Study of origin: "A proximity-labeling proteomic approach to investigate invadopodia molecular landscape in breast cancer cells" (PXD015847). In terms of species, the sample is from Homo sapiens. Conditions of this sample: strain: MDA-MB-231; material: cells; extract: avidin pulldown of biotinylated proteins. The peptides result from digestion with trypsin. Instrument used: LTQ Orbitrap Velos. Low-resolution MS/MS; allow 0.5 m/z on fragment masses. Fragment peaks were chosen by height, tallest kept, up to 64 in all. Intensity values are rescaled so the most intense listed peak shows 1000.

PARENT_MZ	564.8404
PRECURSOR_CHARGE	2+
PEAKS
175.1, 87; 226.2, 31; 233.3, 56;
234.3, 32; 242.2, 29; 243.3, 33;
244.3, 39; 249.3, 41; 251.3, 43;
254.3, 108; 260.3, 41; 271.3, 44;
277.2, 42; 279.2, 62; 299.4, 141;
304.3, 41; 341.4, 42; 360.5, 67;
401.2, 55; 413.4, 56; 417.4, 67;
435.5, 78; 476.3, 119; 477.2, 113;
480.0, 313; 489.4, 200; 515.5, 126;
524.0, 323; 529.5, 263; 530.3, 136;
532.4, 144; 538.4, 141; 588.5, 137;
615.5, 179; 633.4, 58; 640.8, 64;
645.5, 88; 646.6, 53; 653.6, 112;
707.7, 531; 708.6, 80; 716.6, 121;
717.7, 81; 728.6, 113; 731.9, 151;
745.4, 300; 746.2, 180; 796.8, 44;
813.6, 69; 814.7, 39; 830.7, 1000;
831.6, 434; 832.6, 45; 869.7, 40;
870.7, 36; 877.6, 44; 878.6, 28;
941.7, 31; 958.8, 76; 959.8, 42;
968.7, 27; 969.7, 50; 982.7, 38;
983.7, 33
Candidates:
- [Carbamidomethyl]-LKNQVTQLK	80%
- other	20%
Ions assigned: 243.3 y2-NH3, 260.3 y2, 299.4 b2, 413.4 b3, 480.0 y8^2, 489.4 y4, 588.5 y5, 716.6 y6, 813.6 y7-NH3, 814.7 y7-NH3 isotope, 830.7 y7, 831.6 y7 isotope, 869.7 b7, 941.7 y8-NH3, 958.8 y8, 959.8 y8 isotope, 982.7 b8